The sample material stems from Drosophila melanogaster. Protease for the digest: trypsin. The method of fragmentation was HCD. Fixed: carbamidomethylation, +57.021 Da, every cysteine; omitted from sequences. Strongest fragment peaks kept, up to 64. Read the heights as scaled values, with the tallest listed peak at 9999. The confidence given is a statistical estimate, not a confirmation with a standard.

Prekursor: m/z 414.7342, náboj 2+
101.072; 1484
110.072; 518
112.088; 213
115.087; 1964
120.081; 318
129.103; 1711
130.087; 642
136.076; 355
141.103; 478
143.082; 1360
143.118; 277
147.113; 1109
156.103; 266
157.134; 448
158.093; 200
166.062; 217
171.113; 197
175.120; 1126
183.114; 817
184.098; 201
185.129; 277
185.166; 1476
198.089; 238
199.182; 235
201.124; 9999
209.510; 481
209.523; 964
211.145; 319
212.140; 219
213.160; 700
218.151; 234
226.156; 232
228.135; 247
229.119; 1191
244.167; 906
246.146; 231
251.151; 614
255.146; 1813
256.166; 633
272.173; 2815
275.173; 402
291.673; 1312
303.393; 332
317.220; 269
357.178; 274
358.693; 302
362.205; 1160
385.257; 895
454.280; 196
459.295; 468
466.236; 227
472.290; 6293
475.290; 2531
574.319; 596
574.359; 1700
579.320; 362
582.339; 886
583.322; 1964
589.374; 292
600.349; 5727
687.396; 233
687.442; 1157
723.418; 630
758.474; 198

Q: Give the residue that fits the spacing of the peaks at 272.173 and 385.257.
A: The residue matching the gap of 113.084 is leucine or isoleucine (L/I), residue mass 113.084.

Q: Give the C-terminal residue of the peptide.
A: Residue: arginine (R).

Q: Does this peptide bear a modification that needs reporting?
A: No modification to report.

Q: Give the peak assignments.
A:
mz,ion
101.07,Q immonium
112.09,R-NH3 immonium
158.09,y1-NH3
175.12,y1
201.12,a2
211.15,internal LP
228.14,y4-NH3(2+)
229.12,b2
255.15,y2-NH3
272.17,y2
291.67,y5-H2O(2+)
357.18,b3
385.26,y3
454.28,y4-H2O
472.29,y4
582.34,y5-H2O
583.32,y5-NH3
600.35,y5

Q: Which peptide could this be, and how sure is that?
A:
  DLQSLPR (99%)
Another precursor seems to contribute: AALDAAGLK, 2+, precursor 415.24. Ions: b2 143.08, y1 147.11, b3 256.17, y3 317.22, y5 459.30, y6 574.32